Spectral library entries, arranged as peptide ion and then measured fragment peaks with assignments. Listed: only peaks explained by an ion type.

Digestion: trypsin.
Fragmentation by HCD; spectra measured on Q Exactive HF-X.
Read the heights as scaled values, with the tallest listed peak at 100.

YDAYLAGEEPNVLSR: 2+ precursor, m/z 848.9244
136.077 34 imm(Y)
175.121 8 y1
185.131 6 int(LA)
207.115 8 int(AY-CO)
213.162 6 int(VL)
235.110 13 int(AY)
249.162 6 int(YL-CO)
262.154 9 y2
277.158 6 int(YL)
279.101 33 b2
348.197 12 int(AYL)
350.139 85 b3
375.239 12 y3
463.225 22 int(DAYL)
485.207 22 a4
513.201 13 b4
598.298 11 a5
626.290 8 b5
685.408 46 y6
814.451 25 y7
943.492 15 y8
1000.518 98 y9
1071.555 100 y10
1184.642 44 y11
Assignment confidence: 99%

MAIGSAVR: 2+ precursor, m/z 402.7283
104.055 41 imm(M)
158.095 6 y1-NH3
175.093 66 a2
175.121 57 y1
203.088 52 b2
432.265 12 y4
489.284 100 y5
602.370 80 y6
673.408 49 y7
Assignment confidence: 95%

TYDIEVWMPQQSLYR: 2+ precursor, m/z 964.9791
136.077 16 imm(Y)
175.121 8 y1
201.126 11 int(SL)
229.121 7 int(DI)
237.126 18 a2
265.121 11 b2
338.186 4 y2
342.207 4 int(IEV)
358.166 12 int(DIE)
380.150 57 b3
392.186 4 int(YDI)
465.240 9 a4
475.224 20 b4-H2O
493.235 15 b4
521.230 5 int(YDIE)
538.305 5 y4
604.268 9 b5-H2O
622.280 16 b5
703.339 11 b6-H2O
721.351 16 b6
891.479 100 y7
907.425 6 b7
1022.521 49 y8
1038.475 4 b8
1208.606 84 y9
1307.672 25 y10
1436.725 23 y11
Assignment confidence: 99%

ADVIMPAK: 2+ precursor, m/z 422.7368
129.104 20 y1-H2O
130.087 8 y1-NH3
147.115 24 y1
159.079 30 a2
169.064 12 b2-H2O
187.074 30 b2
218.152 6 y2
286.143 15 b3
297.195 6 y3-H2O
315.207 100 y3
446.249 53 y4
559.334 35 y5
641.375 26 y6-NH3
658.403 26 y6
773.427 11 y7
Assignment confidence: 90%